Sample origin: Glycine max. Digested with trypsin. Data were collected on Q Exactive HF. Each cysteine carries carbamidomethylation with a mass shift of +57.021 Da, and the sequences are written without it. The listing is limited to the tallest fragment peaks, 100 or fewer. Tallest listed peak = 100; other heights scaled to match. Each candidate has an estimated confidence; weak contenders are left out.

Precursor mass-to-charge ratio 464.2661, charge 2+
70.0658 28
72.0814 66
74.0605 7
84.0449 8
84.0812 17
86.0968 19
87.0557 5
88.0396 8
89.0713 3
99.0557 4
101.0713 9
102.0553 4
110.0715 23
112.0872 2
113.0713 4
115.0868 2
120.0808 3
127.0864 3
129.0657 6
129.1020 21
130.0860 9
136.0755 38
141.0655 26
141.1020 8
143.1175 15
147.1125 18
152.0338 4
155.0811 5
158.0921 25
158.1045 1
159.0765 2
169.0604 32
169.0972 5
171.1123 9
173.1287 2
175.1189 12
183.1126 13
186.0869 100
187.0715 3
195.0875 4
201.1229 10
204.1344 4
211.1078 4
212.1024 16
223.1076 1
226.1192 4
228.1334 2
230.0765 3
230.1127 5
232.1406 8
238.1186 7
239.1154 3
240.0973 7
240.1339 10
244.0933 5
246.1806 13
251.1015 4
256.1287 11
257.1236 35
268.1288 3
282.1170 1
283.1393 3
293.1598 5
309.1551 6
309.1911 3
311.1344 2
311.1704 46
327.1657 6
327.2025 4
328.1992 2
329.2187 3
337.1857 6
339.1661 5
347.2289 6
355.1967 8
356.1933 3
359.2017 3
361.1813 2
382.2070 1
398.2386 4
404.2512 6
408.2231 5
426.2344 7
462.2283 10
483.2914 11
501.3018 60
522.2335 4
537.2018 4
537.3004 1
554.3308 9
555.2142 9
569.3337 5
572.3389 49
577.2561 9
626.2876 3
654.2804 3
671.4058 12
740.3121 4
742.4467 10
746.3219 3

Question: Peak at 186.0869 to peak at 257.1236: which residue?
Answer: Gap of 71.0367 observed, consistent with residue mass 71.0371 for alanine (A).

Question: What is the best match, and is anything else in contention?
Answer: ANAVAPGTVK
Confidence in the match: 99%
Not ruled out: nothing close

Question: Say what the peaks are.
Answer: 70.0658 imm(P) | 72.0814 imm(V) | 74.0605 imm(T) | 84.0812 imm(K-NH3) | 87.0557 imm(N) | 127.0864 internal-PG-CO | 129.1020 y1-H2O | 130.0860 y1-NH3 | 141.0655 internal-GT-H2O | 141.1020 internal-AP-CO | 143.1175 internal-AV-CO | 147.1125 y1 | 155.0811 internal-PG | 158.0921 a2 | 159.0765 internal-GT | 169.0604 b2-NH3 | 169.0972 internal-AP | 171.1123 internal-AV | 173.1287 internal-TV-CO | 183.1126 internal-TV-H2O | 186.0869 b2 | 201.1229 internal-TV | 226.1192 internal-APG | 238.1186 internal-PGT-H2O | 239.1154 b3-H2O | 240.0973 b3-NH3 | 246.1806 y2 | 256.1287 internal-PGT | 257.1236 b3 | 327.1657 internal-APGT | 327.2025 y7-H2O++ | 328.1992 a4 | 329.2187 y3-H2O | 339.1661 b4-NH3 | 347.2289 y3 | 355.1967 internal-PGTV | 356.1933 b4 | 404.2512 y4 | 483.2914 y5-H2O | 501.3018 y5 | 554.3308 y6-H2O | 572.3389 y6 | 671.4058 y7 | 742.4467 y8